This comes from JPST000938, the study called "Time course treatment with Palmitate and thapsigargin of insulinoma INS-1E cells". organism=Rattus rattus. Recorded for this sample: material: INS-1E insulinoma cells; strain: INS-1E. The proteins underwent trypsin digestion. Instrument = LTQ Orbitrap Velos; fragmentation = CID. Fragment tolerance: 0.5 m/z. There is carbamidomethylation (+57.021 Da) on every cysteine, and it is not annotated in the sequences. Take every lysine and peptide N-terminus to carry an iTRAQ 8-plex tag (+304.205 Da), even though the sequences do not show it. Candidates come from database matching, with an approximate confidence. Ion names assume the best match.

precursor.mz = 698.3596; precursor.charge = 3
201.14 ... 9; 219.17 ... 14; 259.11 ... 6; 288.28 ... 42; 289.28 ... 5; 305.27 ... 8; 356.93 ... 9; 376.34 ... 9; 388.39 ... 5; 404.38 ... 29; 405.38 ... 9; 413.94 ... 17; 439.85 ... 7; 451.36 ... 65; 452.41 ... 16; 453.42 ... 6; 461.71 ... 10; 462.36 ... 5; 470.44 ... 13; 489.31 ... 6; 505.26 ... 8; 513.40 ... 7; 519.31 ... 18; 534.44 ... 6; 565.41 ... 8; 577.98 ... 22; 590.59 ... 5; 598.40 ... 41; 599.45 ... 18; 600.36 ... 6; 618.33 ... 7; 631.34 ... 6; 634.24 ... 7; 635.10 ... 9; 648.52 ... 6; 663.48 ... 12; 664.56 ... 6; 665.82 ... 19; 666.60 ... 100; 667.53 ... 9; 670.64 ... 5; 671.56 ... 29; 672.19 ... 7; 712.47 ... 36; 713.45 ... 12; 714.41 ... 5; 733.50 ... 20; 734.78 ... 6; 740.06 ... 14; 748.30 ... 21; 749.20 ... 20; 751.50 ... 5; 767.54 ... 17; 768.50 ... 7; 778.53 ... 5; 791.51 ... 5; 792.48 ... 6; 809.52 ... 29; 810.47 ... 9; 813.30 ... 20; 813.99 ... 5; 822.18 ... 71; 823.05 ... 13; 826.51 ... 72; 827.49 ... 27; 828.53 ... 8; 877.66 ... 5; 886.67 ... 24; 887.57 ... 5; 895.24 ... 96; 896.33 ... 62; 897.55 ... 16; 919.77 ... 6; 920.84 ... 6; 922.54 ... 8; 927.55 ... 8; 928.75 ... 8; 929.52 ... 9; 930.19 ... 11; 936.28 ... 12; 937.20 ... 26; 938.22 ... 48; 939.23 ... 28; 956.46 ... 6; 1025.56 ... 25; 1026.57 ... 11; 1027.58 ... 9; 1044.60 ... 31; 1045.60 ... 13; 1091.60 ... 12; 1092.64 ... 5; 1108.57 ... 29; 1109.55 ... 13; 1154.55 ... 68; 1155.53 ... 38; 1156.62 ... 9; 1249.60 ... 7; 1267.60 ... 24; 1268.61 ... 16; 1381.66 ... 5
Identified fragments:
| m/z | ion |
|---|---|
| 666.60 | b3 |
| 826.51 | y4 |
| 822.18 | b11 2+ |
| 1154.55 | b7 |
| 451.36 | y1 |
| 598.40 | y2 |
| 1155.53 | b7 isotope |
| 712.47 | y3 |
| 404.38 | b1 |
| 827.49 | y4 isotope |
| 1025.56 | b6 |
| 1267.60 | b8 |
| 577.98 | b7 2+ |
| 748.30 | b10 2+ |
| 519.31 | b2 |
| 767.54 | b4 |
| 413.94 | y4 2+ |
| 1268.61 | b8 isotope |
| 452.41 | y1 isotope |
| 470.44 | y5 2+ |
| 713.45 | y3 isotope |
| 1026.57 | b6 isotope |
| 376.34 | a1 |
| 356.93 | y3 2+ |
| 405.38 | b1 isotope |
| 667.53 | b3 isotope |
| 922.54 | y5-NH3 |
| 768.50 | b4 isotope |
| 513.40 | b6 2+ |
| 1381.66 | b9 |
Sequences that fit:
  VDFTEEEINNM[Oxidation]K (confidence 0.99)
PTMs: oxidation on M11
Calculated monoisotopic mass: 2092.0608 Da
Bonds covered: 10 of 11
Measured neutral mass: 2092.057 Da